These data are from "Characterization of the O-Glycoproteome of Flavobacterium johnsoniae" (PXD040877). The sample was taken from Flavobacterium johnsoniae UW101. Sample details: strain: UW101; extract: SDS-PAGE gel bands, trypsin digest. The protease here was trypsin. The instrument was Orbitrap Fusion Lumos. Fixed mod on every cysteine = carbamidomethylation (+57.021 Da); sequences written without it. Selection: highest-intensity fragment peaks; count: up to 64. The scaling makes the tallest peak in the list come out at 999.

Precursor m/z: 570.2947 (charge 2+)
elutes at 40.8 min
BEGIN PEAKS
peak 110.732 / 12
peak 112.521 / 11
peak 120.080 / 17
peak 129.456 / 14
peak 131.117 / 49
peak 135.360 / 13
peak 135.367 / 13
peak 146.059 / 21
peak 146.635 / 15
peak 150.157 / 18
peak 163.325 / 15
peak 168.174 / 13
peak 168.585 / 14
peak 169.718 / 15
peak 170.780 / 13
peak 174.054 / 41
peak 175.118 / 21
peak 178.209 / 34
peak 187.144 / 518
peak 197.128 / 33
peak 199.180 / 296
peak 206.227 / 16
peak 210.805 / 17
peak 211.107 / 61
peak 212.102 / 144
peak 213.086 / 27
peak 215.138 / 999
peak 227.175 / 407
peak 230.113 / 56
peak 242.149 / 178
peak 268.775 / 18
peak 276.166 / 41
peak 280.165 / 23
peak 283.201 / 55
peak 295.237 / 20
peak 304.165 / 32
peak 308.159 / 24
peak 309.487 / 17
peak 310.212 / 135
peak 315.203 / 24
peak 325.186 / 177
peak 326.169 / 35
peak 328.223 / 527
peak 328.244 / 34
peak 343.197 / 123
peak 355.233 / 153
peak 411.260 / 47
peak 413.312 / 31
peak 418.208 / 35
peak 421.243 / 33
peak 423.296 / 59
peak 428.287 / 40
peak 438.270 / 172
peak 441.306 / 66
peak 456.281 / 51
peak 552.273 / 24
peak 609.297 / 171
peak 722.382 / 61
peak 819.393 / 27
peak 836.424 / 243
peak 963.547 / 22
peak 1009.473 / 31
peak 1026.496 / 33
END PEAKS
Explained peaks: 175.118 y1 +R, 276.166 y2 +T, 552.273 y4 +FE, 609.297 y5 +G, 722.382 y6 +L, 836.424 y7 +N, 1026.496 y8 +W[Trp->Kynurenin], 304.165 b2 +LW[Trp->Kynurenin], 418.208 b3 +N, 819.393 y7-NH3, 1009.473 y8-NH3, 120.080 imm(F)
Candidate peptides: {"LW[Trp->Kynurenin]NLGFETR": "toss-up, 40%"}
Precursor neutral mass: 1138.575 Da